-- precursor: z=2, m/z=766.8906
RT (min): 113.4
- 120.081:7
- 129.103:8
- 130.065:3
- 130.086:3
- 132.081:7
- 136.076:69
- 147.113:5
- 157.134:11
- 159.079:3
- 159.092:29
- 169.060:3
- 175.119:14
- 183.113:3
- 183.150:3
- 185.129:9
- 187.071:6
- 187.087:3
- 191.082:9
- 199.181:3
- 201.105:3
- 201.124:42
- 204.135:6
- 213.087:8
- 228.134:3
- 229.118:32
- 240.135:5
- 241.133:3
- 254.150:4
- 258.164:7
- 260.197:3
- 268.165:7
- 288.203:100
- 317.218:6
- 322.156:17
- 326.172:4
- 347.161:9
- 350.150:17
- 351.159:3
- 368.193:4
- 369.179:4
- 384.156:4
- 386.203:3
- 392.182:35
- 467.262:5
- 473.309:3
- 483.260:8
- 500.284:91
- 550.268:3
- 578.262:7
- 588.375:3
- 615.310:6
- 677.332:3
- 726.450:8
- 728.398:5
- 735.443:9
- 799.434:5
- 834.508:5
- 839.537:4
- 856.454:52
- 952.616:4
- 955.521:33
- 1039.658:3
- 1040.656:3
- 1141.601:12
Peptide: DIYWVGALDPDLR
How sure: confident, 99%
Modified residues: none | Precursor error: -0.3 ppm | Matched intensity: 77% | Cleavages seen: 10 of 12 | Neutral mass: 1531.767 Da | Residues whose order the peaks leave open: D1-I2, P10-D11
Fragment assignments: [(288.203, "y2"), (500.284, "y4"), (136.076, "imm Y"), (856.454, "y8"), (201.124, "a2"), (392.182, "b3"), (955.521, "y9"), (229.118, "b2"), (159.092, "imm W"), (350.150, "internal-YW"), (322.156, "internal-YW-CO"), (175.119, "y1"), (1141.601, "y10"), (157.134, "internal-AL-CO"), (185.129, "internal-AL"), (213.087, "internal-DP"), (483.260, "y4-NH3"), (578.262, "b4"), (615.310, "y5"), (799.434, "y7"), (728.398, "y6"), (326.172, "internal-LDP"), (228.134, "internal-VGA"), (677.332, "b5"), (550.268, "a4"), (386.203, "y3-NH3")]

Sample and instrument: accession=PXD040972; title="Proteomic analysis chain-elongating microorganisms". Recorded for this sample: organism: Clostridium kluyveri-dominated enrichment culture; material: cell pellet; medium: mineral medium. Cleavage enzyme: trypsin. Spectra were recorded on Q Exactive using HCD fragmentation.